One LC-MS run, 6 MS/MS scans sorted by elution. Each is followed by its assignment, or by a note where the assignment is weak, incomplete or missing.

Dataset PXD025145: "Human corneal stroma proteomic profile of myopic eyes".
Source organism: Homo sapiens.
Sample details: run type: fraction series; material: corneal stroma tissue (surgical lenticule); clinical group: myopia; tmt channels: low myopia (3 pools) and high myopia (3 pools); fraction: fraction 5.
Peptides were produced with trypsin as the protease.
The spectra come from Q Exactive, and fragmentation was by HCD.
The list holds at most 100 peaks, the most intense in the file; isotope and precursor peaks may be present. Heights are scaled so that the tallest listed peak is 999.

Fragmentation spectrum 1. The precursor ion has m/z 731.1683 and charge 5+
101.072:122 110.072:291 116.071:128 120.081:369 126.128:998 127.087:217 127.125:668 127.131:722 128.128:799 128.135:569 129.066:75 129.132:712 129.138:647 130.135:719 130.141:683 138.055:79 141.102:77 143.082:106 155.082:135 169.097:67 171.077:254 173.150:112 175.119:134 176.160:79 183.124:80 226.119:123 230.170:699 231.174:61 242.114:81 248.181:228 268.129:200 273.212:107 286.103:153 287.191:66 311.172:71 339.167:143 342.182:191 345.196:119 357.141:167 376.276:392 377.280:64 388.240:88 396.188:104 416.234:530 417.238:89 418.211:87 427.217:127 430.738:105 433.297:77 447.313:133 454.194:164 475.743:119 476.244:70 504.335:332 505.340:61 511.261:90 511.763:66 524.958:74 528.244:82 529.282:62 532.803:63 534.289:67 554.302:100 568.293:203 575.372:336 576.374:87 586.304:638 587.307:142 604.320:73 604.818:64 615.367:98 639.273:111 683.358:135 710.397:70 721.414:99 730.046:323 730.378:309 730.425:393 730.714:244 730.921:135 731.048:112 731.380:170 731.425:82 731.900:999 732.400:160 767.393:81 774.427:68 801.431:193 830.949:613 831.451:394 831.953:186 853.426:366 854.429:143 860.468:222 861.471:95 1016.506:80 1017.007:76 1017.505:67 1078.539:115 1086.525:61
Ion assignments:
y1 376.276
y2 447.313
y3 504.335
y4 575.372
y7 860.468
y7^2 430.738
b1 287.191
b2 416.234
b3 529.282
b4 586.304
b5 683.358
b7 853.426
b10 1078.539
b4-H2O 568.293
a2 388.240
internal-GPA 226.119
internal-AGP[Oxidation] 242.114
internal-P[Oxidation]GP 268.129
internal-P[Oxidation]GD 286.103
internal-P[Oxidation]GPA 339.167
internal-P[Oxidation]GAD 357.141
internal-P[Oxidation]GPAG 396.188
internal-AK[TMT6plex]GE 615.367
immonium Q 101.072
immonium F 120.081
tag ion 230.170
tag reporter 126.128
tag reporter 127.125
tag reporter 127.131
tag reporter 128.128
tag reporter 128.135
tag reporter 129.132
tag reporter 129.138
tag reporter 130.135
tag reporter 130.141
tag ion M+1 231.174
y1 M+1 377.280
b2 M+1 417.238
y3 M+1 505.340
y4 M+1 576.374
b4 M+1 587.307
b7 M+1 854.429
y7 M+1 861.471
Plausible peptides: {"[TMT6plex]-GEP[Oxidation]GPP[Oxidation]GPAGFAGP[Oxidation]P[Oxidation]GADGQP[Oxidation]GAK[TMT6plex]GEP[Oxidation]GDAGAK[TMT6plex]": "moderate, 75%", "another sequence or form": "very low, 25%"}

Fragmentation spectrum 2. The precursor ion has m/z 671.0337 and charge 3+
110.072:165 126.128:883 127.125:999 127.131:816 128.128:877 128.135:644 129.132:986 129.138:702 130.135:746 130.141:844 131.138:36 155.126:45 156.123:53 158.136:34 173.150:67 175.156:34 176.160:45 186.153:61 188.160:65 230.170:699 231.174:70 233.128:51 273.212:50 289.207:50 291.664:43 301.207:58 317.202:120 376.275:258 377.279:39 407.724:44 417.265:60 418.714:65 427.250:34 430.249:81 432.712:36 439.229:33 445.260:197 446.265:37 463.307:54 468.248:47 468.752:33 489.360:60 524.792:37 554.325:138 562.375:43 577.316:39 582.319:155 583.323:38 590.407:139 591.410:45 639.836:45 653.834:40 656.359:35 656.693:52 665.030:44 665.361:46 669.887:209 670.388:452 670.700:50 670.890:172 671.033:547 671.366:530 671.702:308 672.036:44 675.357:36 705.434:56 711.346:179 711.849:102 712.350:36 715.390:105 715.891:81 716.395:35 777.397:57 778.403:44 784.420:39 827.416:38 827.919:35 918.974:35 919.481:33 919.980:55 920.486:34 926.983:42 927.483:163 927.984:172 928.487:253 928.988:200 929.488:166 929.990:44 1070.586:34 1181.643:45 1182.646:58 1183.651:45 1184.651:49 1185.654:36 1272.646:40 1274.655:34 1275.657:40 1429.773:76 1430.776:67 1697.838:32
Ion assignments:
y1 376.275
y2 489.360
y3 590.407
y4 705.434
y7 1070.586
y10 1429.773
y10^2 715.390
b1 317.202
b2 445.260
b3 582.319
b3^2 291.664
b9^2 653.834
b10^2 711.346
b2-H2O 427.250
a1 289.207
a2 417.265
a3 554.325
prec-H2O^3 665.030
prec^3 671.033
immonium H 110.072
tag ion 230.170
tag reporter 126.128
tag reporter 127.125
tag reporter 127.131
tag reporter 128.128
tag reporter 128.135
tag reporter 129.132
tag reporter 129.138
tag reporter 130.135
tag reporter 130.141
tag reporter 131.138
tag ion M+1 231.174
y1 M+1 377.279
b2 M+1 446.265
b3 M+1 583.323
y3 M+1 591.410
prec-H2O^3 M+1 665.361
prec^3 M+1 671.366
prec^3 M+2 671.702
prec^3 M+3 672.036
b10^2 M+1 711.849
b10^2 M+2 712.350
y10^2 M+1 715.891
y10^2 M+2 716.395
y10 M+1 1430.776
Plausible peptides: {"[TMT6plex]-SQHPYVLTEDTLK[TMT6plex] with a sodium ion in place of a proton (+21.982 Da) (unlocalised)": "high, 90%"}

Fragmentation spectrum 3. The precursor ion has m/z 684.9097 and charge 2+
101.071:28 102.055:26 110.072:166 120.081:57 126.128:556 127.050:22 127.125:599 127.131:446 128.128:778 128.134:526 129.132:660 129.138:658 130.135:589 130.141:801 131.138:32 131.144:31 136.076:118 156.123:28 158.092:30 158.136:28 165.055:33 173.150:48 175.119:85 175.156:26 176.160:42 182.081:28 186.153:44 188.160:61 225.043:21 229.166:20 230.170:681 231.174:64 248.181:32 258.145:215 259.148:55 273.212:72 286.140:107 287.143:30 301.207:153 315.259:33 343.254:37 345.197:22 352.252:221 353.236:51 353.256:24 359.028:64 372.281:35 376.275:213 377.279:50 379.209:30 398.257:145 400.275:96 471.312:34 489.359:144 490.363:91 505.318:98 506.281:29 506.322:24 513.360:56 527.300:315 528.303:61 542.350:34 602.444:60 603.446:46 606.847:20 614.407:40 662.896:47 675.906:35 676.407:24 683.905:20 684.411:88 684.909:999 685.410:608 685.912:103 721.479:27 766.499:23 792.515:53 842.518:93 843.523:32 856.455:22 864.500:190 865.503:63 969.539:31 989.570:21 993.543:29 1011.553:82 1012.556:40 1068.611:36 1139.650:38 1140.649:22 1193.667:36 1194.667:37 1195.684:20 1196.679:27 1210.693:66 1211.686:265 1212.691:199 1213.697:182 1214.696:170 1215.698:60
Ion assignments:
y1 376.275
y2 527.300
y5 856.455
y6 969.539
y7 1068.611
b1 301.207
b2 400.275
b3 513.360
b4 614.407
b6 842.518
b7 993.543
a1 273.212
a2 372.281
prec-H2O^2 675.906
prec^2 684.909
tag ion 230.170
tag reporter 126.128
tag reporter 127.125
tag reporter 127.131
tag reporter 128.128
tag reporter 128.134
tag reporter 129.132
tag reporter 129.138
tag reporter 130.135
tag reporter 130.141
tag reporter 131.138
tag reporter 131.144
tag ion M+1 231.174
y1 M+1 377.279
y2 M+1 528.303
prec-H2O^2 M+1 676.407
prec^2 M+1 685.410
prec^2 M+2 685.912
b6 M+1 843.523
Plausible peptides: {"[TMT6plex]-AVLTIDEK[TMT6plex] plus a sodium ion in place of a proton (+21.982 Da), site not determined": "high, 90%"}

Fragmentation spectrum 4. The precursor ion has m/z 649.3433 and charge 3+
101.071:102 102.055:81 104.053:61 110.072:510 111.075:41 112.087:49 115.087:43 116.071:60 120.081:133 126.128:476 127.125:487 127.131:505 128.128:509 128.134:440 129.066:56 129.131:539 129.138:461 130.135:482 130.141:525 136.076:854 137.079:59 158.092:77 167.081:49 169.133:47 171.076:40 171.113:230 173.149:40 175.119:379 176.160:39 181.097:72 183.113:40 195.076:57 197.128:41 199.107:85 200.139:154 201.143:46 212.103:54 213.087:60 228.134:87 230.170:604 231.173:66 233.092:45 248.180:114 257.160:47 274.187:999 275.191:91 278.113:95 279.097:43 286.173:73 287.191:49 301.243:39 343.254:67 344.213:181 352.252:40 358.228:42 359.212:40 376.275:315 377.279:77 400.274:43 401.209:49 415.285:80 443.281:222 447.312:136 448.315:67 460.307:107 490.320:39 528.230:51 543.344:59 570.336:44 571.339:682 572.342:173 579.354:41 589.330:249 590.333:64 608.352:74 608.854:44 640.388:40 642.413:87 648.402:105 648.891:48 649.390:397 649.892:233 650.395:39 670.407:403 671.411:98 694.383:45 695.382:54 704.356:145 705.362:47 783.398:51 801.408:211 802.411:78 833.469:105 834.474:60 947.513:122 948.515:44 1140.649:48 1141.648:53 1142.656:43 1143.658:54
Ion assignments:
y1 175.119
y2 274.187
y5 589.330
y6 704.356
y7 801.408
y7^2 401.209
b1 344.213
b2 443.281
b3 571.339
b4 670.407
b5 833.469
b6 947.513
y1-NH3 158.092
y2-NH3 257.160
y7-H2O 783.398
a2 415.285
a3 543.344
a4 642.413
internal-PT-CO 171.113
internal-PT-H2O 181.097
internal-PT 199.107
internal-VQ-CO 200.139
internal-NP 212.103
internal-PN[Deamidated] 213.087
internal-VQ 228.134
internal-YN 278.113
internal-PN[Deamidated]SLD 528.230
immonium Q 101.071
immonium R-NH3 112.087
immonium Y 136.076
tag ion 230.170
tag reporter 126.128
tag reporter 127.125
tag reporter 127.131
tag reporter 128.128
tag reporter 128.134
tag reporter 129.131
tag reporter 129.138
tag reporter 130.135
tag reporter 130.141
immonium Y M+1 137.079
internal-VQ-CO M+1 201.143
tag ion M+1 231.173
y2 M+1 275.191
b3 M+1 572.342
y5 M+1 590.333
b4 M+1 671.411
y6 M+1 705.362
y7 M+1 802.411
b5 M+1 834.474
b6 M+1 948.515
Plausible peptides: {"[TMT6plex]-NVQVYNPTPN[Deamidated]SLDVR": "very high, 99%"}
Mass error: -1.4 ppm | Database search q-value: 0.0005 | Order not fixed by the main ion series: P7-T8, S11-D13

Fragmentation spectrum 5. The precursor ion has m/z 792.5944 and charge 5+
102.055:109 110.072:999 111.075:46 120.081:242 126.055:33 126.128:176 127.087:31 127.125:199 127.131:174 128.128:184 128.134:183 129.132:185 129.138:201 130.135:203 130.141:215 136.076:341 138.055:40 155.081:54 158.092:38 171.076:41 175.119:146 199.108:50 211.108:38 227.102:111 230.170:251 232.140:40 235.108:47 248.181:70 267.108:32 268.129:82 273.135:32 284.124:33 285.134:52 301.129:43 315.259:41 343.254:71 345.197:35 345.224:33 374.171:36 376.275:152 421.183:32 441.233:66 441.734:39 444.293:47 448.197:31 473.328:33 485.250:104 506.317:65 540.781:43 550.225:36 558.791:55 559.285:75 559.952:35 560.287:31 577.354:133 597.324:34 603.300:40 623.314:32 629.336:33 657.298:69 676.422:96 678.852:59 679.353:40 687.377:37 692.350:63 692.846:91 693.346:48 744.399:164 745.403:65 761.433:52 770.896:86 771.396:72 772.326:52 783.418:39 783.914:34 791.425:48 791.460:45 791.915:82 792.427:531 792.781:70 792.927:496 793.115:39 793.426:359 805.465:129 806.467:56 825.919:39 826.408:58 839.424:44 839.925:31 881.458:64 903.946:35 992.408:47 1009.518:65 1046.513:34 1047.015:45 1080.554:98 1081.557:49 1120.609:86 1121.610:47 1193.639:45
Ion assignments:
y1 175.119
y2 232.140
y3 345.224
y4 444.293
y6 687.377
y7 744.399
y8 881.458
y8^2 441.233
y10 1009.518
y11 1080.554
y11^2 540.781
y12 1193.639
y12^2 597.324
y13^2 678.852
b1 343.254
b2 506.317
b3 577.354
b4 676.422
b5 805.465
b8 1120.609
b9^2 629.336
b12^2 770.896
b13^2 839.424
b13^3 559.952
b14^2 903.946
b17^2 1046.513
y1-NH3 158.092
a1 315.259
internal-PG-CO 127.087
internal-PG 155.081
internal-EP-CO 199.108
internal-EP 227.102
internal-YA 235.108
internal-EH 267.108
internal-HY-CO 273.135
internal-PGE 284.124
internal-FH 285.134
internal-HY 301.129
internal-PEF 374.171
internal-HPGE 421.183
internal-FHY 448.197
internal-HYIA 485.250
internal-PGEHE 550.225
immonium E 102.055
immonium H 110.072
immonium F 120.081
immonium Y 136.076
tag ion 230.170
tag reporter 126.128
tag reporter 127.125
tag reporter 127.131
tag reporter 128.128
tag reporter 128.134
tag reporter 129.132
tag reporter 129.138
tag reporter 130.135
tag reporter 130.141
immonium H M+1 111.075
y8^2 M+1 441.734
b13^3 M+1 560.287
y13^2 M+1 679.353
y7 M+1 745.403
b12^2 M+1 771.396
b5 M+1 806.467
b13^2 M+1 839.925
b17^2 M+1 1047.015
y11 M+1 1081.557
b8 M+1 1121.610
Plausible peptides: {"[TMT6plex]-LYAVEISDHPGEHEVGEPEFHYIAGAHGNEVLGR as its M+1 isotope": "very high, 99%"}
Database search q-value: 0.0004 | Order not fixed by the main ion series: I6-D8, P10-E12, V15-E17, P18-H21, G25-A26, N29-E30

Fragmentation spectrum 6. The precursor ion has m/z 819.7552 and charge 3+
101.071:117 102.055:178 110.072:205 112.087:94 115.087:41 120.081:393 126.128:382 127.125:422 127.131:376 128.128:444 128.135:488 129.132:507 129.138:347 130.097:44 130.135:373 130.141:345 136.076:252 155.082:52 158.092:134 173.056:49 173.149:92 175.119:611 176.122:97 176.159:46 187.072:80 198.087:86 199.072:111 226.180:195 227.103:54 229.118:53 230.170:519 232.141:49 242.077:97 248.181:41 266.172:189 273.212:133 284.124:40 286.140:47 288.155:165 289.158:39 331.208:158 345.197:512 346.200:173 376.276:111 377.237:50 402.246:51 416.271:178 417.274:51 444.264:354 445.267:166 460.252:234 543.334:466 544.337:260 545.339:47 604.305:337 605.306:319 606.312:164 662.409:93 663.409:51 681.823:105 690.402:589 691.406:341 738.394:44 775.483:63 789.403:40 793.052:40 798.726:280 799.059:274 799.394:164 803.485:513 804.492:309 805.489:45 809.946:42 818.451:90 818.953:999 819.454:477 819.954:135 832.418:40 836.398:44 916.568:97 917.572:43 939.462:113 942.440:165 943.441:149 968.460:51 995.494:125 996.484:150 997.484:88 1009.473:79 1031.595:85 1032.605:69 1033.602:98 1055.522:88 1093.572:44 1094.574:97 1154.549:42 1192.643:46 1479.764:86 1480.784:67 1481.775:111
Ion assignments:
y1 175.119
y7 939.462
y8 996.484
y10 1154.549
b1 345.197
b2 444.264
b3 543.334
b4 690.402
b5 803.485
b6 916.568
b7 1031.595
y1-NH3 158.092
a2 416.271
a4 662.409
internal-GP 155.082
internal-DG 173.056
internal-PE 227.103
internal-ID 229.118
internal-GPE 284.124
internal-IDG 286.140
immonium Q 101.071
immonium E 102.055
immonium R-NH3 112.087
immonium F 120.081
immonium Y 136.076
tag ion 230.170
tag reporter 126.128
tag reporter 127.125
tag reporter 127.131
tag reporter 128.128
tag reporter 128.135
tag reporter 129.132
tag reporter 129.138
tag reporter 130.135
tag reporter 130.141
y1 M+1 176.122
b1 M+1 346.200
a2 M+1 417.274
b2 M+1 445.267
b3 M+1 544.337
b3 M+2 545.339
a4 M+1 663.409
b4 M+1 691.406
b5 M+1 804.492
b5 M+2 805.489
b6 M+1 917.572
y8 M+1 997.484
b7 M+1 1032.605
Plausible peptides: {"[TMT6plex]-DVVFLIDGSQSAGPEFQ[Deamidated]YVR": "high, 90%"}
Mass error: +0.5 ppm | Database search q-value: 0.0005 | Order not fixed by the main ion series: G8-Q10, S11-A12, P14-V19